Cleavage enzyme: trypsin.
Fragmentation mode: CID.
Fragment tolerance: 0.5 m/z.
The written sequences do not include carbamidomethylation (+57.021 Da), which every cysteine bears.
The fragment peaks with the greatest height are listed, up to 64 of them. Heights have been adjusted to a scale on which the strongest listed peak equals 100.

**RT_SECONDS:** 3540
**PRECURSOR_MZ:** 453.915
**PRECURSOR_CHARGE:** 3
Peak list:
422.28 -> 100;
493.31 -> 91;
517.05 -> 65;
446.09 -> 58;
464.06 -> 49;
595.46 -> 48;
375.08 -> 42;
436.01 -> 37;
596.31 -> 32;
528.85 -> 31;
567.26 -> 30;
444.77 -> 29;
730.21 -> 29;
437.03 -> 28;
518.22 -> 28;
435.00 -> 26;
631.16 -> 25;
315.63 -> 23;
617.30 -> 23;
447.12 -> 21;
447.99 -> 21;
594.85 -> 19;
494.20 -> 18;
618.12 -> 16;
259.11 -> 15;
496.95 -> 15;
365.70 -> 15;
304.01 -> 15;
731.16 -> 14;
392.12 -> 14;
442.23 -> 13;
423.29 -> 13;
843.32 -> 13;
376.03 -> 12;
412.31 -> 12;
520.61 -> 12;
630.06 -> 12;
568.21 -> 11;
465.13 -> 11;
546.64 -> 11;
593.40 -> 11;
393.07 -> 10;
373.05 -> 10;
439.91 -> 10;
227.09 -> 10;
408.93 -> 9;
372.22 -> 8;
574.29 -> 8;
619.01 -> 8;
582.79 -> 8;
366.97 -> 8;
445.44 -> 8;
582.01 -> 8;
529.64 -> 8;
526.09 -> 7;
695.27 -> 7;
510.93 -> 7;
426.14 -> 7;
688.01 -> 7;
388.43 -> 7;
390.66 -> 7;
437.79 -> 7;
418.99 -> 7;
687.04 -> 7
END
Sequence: IISDGMLLAAAER (near certain, 99%)
Molecular formula: C58H102N16O19S; Monoisotopic mass: 1358.7228 Da; Share of listed intensity explained: 50%; Precursor neutral mass: 1358.723 Da
Identified fragments:
  304.01 y2 +ER
  375.08 y3 +A
  446.09 y4 +A
  517.05 y5 +A
  630.06 y6 +L
  315.63 y6²⁺
  372.22 y7²⁺ +L
  567.26 y11²⁺
  227.09 b2 +II
  617.30 b6
  730.21 b7 +L
  365.70 b7²⁺
  843.32 b8 +L
  422.28 b8²⁺
  493.31 b10²⁺ +AA
  528.85 b11²⁺ +A
  593.40 b12²⁺ +E
  376.03 y3 13C
  447.12 y4 13C
  518.22 y5 13C
  731.16 b7 13C